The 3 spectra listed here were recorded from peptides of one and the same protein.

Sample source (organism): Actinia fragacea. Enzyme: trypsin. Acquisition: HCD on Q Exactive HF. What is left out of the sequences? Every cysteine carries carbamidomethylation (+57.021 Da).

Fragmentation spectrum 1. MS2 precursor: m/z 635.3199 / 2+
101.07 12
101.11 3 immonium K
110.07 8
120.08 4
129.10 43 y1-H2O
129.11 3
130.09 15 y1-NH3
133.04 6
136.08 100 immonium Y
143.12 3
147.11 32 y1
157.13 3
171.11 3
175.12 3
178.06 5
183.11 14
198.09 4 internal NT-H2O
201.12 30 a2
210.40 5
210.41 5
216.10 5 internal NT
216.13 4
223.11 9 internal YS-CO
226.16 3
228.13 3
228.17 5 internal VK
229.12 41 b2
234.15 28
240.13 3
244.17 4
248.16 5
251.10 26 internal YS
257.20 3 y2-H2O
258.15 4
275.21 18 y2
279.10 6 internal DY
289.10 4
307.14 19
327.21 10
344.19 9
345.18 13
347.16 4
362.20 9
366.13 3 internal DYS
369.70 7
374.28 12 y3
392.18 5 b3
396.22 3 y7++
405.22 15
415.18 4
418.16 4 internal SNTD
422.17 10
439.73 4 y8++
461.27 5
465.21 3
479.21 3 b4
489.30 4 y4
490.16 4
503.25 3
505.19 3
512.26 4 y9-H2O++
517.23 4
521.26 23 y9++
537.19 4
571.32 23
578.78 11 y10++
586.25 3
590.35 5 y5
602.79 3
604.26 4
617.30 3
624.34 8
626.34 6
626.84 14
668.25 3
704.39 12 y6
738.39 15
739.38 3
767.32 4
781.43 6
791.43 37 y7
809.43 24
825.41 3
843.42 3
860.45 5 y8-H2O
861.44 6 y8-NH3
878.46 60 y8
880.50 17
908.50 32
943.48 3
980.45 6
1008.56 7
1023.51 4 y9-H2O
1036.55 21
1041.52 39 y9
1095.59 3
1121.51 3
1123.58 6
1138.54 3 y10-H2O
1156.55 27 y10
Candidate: LDYSSNTDVKK (confidence 99%)

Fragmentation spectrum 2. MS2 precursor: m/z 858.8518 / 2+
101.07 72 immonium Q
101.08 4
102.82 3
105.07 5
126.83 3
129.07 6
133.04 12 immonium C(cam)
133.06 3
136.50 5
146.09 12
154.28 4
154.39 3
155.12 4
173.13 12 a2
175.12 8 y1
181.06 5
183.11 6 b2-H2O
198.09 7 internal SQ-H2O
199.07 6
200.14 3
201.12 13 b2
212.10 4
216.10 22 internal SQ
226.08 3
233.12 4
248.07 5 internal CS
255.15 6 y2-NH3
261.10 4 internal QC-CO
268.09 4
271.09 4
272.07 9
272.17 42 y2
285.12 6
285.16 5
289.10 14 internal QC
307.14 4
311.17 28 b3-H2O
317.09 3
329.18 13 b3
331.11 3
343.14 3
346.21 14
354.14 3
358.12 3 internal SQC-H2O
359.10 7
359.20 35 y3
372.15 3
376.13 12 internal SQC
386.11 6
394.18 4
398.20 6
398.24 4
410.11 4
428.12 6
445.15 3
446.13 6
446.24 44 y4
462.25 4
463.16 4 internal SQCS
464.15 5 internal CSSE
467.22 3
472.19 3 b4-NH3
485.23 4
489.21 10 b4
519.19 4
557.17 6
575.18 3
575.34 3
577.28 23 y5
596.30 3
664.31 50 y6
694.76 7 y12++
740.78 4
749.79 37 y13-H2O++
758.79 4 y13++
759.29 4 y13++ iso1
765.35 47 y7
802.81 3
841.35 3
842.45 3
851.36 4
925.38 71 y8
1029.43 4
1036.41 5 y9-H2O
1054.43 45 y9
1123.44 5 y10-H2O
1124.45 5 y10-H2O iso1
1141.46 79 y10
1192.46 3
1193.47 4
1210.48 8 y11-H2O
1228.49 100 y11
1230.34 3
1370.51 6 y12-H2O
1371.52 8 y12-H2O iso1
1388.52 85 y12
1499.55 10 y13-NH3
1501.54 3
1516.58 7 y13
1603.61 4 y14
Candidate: LSQCSSECTSMSSPR (confidence 99%)

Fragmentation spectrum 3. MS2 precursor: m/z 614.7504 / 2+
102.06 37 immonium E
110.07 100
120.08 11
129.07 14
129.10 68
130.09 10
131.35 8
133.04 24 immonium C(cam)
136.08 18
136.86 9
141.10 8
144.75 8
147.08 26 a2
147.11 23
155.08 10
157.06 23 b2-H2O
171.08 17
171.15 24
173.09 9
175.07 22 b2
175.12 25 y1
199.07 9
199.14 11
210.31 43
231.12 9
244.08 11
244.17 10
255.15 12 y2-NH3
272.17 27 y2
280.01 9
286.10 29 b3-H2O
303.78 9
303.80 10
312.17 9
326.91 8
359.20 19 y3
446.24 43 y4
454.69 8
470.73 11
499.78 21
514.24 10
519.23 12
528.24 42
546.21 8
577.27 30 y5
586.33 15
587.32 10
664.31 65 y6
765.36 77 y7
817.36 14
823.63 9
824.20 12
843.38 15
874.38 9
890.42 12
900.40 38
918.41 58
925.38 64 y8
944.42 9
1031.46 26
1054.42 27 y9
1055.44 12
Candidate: SSECTSMSSPR (confidence 99%)

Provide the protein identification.
Uncharacterized protein LOC116289304 (LOC116289304, A0A6P8H6N1, Actinia tenebrosa).

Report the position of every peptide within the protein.
LDYSSNTDVKK (204-214), LSQCSSECTSMSSPR (219-233), SSECTSMSSPR (223-233).

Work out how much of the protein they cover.
26 of 305 residues, which is 9%.